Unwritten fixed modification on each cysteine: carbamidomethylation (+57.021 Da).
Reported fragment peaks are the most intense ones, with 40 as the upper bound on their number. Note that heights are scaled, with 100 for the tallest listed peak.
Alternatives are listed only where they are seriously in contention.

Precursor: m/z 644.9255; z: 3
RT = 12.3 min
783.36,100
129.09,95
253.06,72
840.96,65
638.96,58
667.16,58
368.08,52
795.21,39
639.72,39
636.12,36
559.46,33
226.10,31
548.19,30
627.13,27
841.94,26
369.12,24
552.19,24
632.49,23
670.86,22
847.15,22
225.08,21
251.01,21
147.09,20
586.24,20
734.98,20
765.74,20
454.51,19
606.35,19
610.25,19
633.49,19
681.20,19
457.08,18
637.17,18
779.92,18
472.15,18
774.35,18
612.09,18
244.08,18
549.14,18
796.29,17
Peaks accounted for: a2 at 225.08, b2 at 253.06, b3 at 368.08, y9²⁺ at 548.19, y4 at 552.19, p-H2O³⁺ at 638.96, y5 at 667.16, y11²⁺ at 670.86, y12²⁺ at 734.98, y13-H2O²⁺ at 774.35, y13²⁺ at 783.36, y6 at 795.21, y6 iso1 at 796.29, y14²⁺ at 840.96
Top candidate: DHDPQMDGELKDCCGR
Conf.: 0.99
Modified residues: only the fixed ones
Calculated monoisotopic mass: 1931.7560 Da
Error: -0.7 ppm
Observed mass: 1931.755 Da

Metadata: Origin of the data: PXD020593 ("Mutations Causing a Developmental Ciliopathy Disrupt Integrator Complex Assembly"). The study covers Drosophila melanogaster and Homo sapiens. Recorded for this sample: strain: S2. The enzyme used for digestion was trypsin. Instrument of acquisition: Orbitrap Fusion. Fragment tolerance: 0.5 m/z.